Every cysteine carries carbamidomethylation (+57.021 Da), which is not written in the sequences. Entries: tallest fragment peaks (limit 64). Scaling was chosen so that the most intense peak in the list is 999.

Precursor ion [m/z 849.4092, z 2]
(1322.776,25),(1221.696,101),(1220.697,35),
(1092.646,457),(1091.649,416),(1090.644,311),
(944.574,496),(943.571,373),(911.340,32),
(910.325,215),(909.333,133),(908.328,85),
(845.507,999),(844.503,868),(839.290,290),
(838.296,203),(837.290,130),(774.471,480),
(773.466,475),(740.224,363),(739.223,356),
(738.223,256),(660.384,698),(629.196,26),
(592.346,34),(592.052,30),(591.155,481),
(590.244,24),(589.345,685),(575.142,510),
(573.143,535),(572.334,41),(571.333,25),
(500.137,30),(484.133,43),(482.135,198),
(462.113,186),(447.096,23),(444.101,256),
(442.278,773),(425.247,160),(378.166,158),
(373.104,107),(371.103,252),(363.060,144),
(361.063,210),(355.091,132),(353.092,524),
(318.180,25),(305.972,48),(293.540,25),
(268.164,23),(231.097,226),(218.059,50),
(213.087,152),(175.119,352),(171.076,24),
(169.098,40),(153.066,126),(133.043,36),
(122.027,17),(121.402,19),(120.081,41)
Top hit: CGCTEFVALAFPAVR, 99%
Theoretical neutral mass: 1696.8065 Da; Precursor error: -1.6 ppm; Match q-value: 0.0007; Taxon: Clostridioides difficile; Residues whose order the peaks leave open: C1-G2, C3-E5, P12-V14
What each peak is:
y8 844.503
y4 442.278
y6 660.384
y5 589.345
y7 773.466
y10 13C2 1092.646
y10 13C 1091.649
y9 943.571
y1 175.119
y10 1090.644
y4-NH3 425.247
internal TEF 378.166
b2 218.059
F immonium 120.081
a1 133.043
internal FVA 318.180
internal PAV 268.164

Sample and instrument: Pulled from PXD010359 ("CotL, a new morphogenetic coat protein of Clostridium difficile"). The sample under study is from Clostridioides difficile 630. Conditions of this sample: strain: 630; material: spores; extract: total spore proteins, urea 8 M. Enzyme used for proteolysis: trypsin. The instrument in this experiment was Q Exactive HF; ions were fragmented by HCD.